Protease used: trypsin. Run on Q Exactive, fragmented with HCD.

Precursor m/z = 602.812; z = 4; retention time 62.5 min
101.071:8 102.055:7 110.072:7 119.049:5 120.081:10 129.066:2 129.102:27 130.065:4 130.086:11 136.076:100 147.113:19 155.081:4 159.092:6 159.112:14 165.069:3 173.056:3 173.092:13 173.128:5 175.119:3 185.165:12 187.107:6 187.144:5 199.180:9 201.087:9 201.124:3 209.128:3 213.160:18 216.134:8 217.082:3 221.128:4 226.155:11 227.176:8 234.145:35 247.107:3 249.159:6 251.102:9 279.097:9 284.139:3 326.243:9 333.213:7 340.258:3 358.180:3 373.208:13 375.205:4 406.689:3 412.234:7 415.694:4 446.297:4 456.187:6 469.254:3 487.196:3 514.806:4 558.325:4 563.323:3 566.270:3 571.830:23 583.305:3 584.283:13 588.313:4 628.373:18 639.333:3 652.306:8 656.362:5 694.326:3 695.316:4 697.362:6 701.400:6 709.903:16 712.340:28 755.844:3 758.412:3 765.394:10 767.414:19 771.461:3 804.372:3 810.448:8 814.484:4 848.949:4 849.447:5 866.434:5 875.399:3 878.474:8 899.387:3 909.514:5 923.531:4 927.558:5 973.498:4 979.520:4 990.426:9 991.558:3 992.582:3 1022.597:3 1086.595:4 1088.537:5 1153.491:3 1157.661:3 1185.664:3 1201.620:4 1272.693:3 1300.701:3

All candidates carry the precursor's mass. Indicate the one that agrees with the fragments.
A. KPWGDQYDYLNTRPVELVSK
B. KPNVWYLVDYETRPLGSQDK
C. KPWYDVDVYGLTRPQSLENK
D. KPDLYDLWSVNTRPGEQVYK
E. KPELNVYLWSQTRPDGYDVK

Option A. For the b and y ions, the match counts are 20 for A, 2 for B, 5 for C, 2 for D and 2 for E.

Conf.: 0.99
Annotated peaks: {"Imm-Q": 101.07, "Imm-E": 102.06, "y1-H2O": 129.10, "y1-NH3": 130.09, "Imm-Y": 136.08, "y1": 147.11, "Imm-W": 159.09, "int(VS-CO)": 159.11, "int(GD)": 173.06, "int(LV-CO)": 185.17, "int(VS)": 187.11, "b2-NH3": 209.13, "int(LV)": 213.16, "y2-H2O": 216.13, "b2": 226.16, "y2": 234.15, "int(YD-CO)": 251.10, "int(YD)": 279.10, "int(PW)": 284.14, "y3": 333.21, "b3": 412.23, "y4": 446.30, "int(PWGD)": 456.19, "b4": 469.25, "int(WGDQ)": 487.20, "y9++": 514.81, "b5-H2O": 566.27, "y10++": 571.83, "b5": 584.28, "y11++": 628.37, "b6-H2O": 694.33, "b6-NH3": 695.32, "y12++": 709.90, "b6": 712.34, "y13-H2O++": 758.41, "y13++": 767.41, "y7": 771.46, "y14++": 848.95, "y14++ isotope": 849.45, "b7": 875.40, "y8": 927.56, "b8": 990.43, "b9": 1153.49}